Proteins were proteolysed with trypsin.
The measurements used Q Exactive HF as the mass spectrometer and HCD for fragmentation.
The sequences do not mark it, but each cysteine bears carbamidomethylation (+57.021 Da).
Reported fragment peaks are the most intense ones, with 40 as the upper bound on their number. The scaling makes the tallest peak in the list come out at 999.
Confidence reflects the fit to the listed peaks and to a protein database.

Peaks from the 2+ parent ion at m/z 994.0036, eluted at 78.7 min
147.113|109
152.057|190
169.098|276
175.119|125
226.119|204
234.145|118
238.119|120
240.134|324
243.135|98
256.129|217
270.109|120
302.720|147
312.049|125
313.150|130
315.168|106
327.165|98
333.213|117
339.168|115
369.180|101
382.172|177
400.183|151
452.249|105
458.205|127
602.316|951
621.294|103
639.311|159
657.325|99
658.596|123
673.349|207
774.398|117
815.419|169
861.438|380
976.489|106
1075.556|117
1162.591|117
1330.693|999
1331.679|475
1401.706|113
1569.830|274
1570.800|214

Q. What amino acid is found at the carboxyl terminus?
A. Lysine, symbol K.

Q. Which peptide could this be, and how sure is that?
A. GSVSSPAAPASTISTAPGDVSK
Reliability: 99%

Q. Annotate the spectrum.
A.
y1 +K 147.11
y2 +S 234.15
y3 +V 333.21
y6 +PGD 602.32
y7 +A 673.35
y8 +T 774.40
y9 +S 861.44
y11 +TI 1075.56
y12 +S 1162.59
y14 +PA 1330.69
y15 +A 1401.71
y17 +PA 1569.83
b8 657.33
b3-H2O 226.12
b4-H2O 313.15
b5-H2O 400.18
b8-H2O 639.31
internal PA 169.10
internal SPA-H2O 238.12
internal PAA 240.13
internal SPA 256.13
internal PGD 270.11
internal SPAA 327.17
internal PGDV 369.18

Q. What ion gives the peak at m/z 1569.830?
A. At m/z 1569.830: y17, corresponding to the last 17 residues (PAAPASTISTAPGDVSK), charge 1+.

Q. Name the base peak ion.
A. It is y14 at m/z 1330.693: the last 14 residues (PASTISTAPGDVSK), charge 1+.

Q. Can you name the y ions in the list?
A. y1, y2, y3, y6, y7, y8, y9, y11, y12, y14, y15 and y17.